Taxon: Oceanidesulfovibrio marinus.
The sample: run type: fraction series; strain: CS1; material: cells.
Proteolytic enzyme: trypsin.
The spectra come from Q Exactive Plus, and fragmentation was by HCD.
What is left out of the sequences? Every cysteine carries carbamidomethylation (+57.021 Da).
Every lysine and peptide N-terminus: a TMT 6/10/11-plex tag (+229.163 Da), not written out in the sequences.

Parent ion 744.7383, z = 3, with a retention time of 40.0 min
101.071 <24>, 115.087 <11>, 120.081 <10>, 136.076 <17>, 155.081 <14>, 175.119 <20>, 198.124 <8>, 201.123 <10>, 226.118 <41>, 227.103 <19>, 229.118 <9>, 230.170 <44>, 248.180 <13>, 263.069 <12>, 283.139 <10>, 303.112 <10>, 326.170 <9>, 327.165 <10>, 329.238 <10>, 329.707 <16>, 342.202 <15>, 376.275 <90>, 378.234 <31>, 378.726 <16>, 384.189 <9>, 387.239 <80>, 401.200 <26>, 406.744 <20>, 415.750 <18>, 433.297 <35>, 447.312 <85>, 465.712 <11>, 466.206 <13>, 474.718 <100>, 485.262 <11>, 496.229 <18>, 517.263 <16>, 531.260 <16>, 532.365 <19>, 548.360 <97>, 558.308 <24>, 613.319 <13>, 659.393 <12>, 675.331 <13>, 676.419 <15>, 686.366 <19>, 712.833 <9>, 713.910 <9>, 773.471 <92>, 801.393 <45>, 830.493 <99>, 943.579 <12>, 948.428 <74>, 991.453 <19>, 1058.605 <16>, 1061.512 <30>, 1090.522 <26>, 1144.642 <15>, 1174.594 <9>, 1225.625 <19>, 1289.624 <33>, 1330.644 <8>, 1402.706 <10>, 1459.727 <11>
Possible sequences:
#1 VNDQDM[+15.9949]ILDIGPQTAK, firm
Monoisotopic mass: 2231.1873 Da
Mass error: +2.6 ppm
Cleavages seen: 14 of 15
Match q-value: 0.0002
From protein: Phosphoglycerate kinase (pgk, A0A6P1ZLI5)
Neutral mass: 2231.193 Da
Stretches of unproven order: N2-D3
Fragment matches:
101.071 <24> immonium Q, 115.087 <11> n/a, 120.081 <10> n/a, 136.076 <17> n/a, 155.081 <14> internal GP, 175.119 <20> n/a, 198.124 <8> internal PQ-CO, 201.123 <10> internal LD-CO, 226.118 <41> internal PQ, 227.103 <19> n/a, 229.118 <9> internal LD, 230.170 <44> intact tag, 248.180 <13> n/a, 263.069 <12> internal DM[+15.9949], 283.139 <10> internal GPQ, 303.112 <10> n/a, 326.170 <9> n/a, 327.165 <10> internal PQT, 329.238 <10> b(1)+, 329.707 <16> y(4)-H2O++, 342.202 <15> internal ILD, 376.275 <90> y(1)+, 378.234 <31> y(5)-H2O++, 378.726 <16> y(5)-NH3++, 384.189 <9> internal GPQT, 387.239 <80> y(5)++, 401.200 <26> n/a, 406.744 <20> y(6)-H2O++, 415.750 <18> y(6)++, 433.297 <35> n/a, 447.312 <85> y(2)+, 465.712 <11> n/a, 466.206 <13> n/a, 474.718 <100> n/a, 485.262 <11> n/a, 496.229 <18> n/a, 517.263 <16> n/a, 531.260 <16> n/a, 532.365 <19> n/a, 548.360 <97> y(3)+, 558.308 <24> b(3)+, 613.319 <13> n/a, 659.393 <12> y(4)-NH3+, 675.331 <13> n/a, 676.419 <15> y(4)+, 686.366 <19> b(4)+, 712.833 <9> n/a, 713.910 <9> n/a, 773.471 <92> y(5)+, 801.393 <45> b(5)+, 830.493 <99> y(6)+, 943.579 <12> y(7)+, 948.428 <74> b(6)+, 991.453 <19> n/a, 1058.605 <16> y(8)+, 1061.512 <30> b(7)+, 1090.522 <26> n/a, 1144.642 <15> n/a, 1174.594 <9> b(8)+, 1225.625 <19> b(9)-CH4SO+, 1289.624 <33> b(9)+, 1330.644 <8> n/a, 1402.706 <10> b(10)+, 1459.727 <11> b(11)+